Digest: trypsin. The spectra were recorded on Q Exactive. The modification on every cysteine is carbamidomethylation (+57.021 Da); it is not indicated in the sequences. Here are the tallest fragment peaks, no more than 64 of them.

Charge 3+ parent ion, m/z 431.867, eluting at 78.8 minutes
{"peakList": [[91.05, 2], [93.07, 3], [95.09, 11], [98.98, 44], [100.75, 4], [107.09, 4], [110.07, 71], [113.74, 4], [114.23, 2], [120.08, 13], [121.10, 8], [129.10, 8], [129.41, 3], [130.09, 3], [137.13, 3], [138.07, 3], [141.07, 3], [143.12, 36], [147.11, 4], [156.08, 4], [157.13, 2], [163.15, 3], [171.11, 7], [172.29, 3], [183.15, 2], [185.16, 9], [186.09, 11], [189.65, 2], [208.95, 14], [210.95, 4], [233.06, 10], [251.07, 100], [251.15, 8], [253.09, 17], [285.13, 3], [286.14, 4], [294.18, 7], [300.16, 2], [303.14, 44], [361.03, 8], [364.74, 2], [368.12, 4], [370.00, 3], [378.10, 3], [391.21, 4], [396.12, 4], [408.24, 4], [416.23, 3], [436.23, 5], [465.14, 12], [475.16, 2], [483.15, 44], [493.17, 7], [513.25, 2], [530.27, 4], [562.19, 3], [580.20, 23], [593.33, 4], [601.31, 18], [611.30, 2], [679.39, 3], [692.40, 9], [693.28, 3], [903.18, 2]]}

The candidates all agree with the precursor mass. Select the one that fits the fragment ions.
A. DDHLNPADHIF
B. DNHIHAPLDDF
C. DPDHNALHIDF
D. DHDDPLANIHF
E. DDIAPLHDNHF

Which one? D, DHDDPLANIHF.

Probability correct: 99%
Annotated peaks:
y2: 303.14
y3: 416.23
y4: 530.27
y5: 601.31
b2: 253.09
b3: 368.12
b4: 483.15
b5: 580.20
b6: 693.28
y2-H2O: 285.13
y4-NH3: 513.25
b4-H2O: 465.14
b5-H2O: 562.19
internal ANIH: 436.23
imm H: 110.07
imm F: 120.08